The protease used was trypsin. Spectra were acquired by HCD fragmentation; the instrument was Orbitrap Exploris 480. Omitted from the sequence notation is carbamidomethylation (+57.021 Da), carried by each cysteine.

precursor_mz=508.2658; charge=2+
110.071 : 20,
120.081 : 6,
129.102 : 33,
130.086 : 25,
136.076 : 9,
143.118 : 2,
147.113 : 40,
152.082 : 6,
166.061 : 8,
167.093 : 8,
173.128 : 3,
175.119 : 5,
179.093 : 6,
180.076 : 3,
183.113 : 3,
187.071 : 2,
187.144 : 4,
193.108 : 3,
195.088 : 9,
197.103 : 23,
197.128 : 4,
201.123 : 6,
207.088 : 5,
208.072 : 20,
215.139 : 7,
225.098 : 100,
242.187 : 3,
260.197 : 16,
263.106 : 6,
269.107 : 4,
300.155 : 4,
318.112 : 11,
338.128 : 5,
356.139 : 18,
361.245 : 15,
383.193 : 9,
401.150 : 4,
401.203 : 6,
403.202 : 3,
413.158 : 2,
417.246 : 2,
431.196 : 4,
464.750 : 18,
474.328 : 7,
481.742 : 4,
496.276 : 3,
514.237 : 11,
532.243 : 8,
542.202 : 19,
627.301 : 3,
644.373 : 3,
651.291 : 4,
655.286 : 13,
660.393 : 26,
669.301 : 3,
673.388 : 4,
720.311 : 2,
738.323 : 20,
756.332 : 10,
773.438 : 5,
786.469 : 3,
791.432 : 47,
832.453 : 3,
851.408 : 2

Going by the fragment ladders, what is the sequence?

Precursor m/z 508.2658 at 2+ works out to 1014.517 Da neutral mass.

Beginning at water plus a proton (19.018), read the y ions from the C-terminus:
y1 147.113: +128.095 = K
y2 260.197: +113.084 = L/I
y3 361.245: +101.048 = T
y4 474.328: +113.083 = L/I
y ion 660.393: +186.065 = possibly W, or A + D, or E + G
y ion 791.432: +131.039 = M
Remainder from the last y ion to MH+: 224.09 = possibly H + S

b series from the N-terminal end, starting value H+ (1.007):
b2 225.098: +224.091 = possibly H + S
b3 356.139: +131.041 = M
b4 413.158: +57.019 = G
b5 542.202: +129.044 = E
b6 655.286: +113.084 = L/I
b7 756.332: +101.046 = T
Delta mass, final b ion to full peptide (MH+ minus water): 241.18 = possibly K + L/I

So far the sequence reads [224.091 Da]MGELTLK, with masses in place of the unread parts. Leu and Ile weigh the same, so both are written L.

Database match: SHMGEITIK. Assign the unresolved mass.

SH weighs 224.091, for the gap of 224.091.
Whole peptide: calculated 1014.517 Da, measured 1014.517.

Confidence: confident, 99%
Peaks accounted for:
| m/z | ion |
|---|---|
| 147.11 | y1 +K |
| 260.20 | y2 +I |
| 361.25 | y3 +T |
| 474.33 | y4 +I |
| 660.39 | y6 +GE |
| 791.43 | y7 +M |
| 464.75 | y8^2 +H |
| 225.10 | b2 +SH |
| 356.14 | b3 +M |
| 413.16 | b4 +G |
| 542.20 | b5 +E |
| 655.29 | b6 +I |
| 756.33 | b7 +T |
| 129.10 | y1-H2O |
| 130.09 | y1-NH3 |
| 242.19 | y2-H2O |
| 338.13 | b3-H2O |
| 738.32 | b7-H2O |
| 851.41 | b8-H2O |
| 197.10 | a2 |
| 187.07 | internal GE |
| 187.14 | internal IT-CO |
| 197.13 | internal IT-H2O |
| 215.14 | internal IT |
| 269.11 | internal HM |
| 300.16 | internal GEI |
| 318.11 | internal MGE |
| 401.20 | internal GEIT |
| 431.20 | internal MGEI |
| 110.07 | H immonium |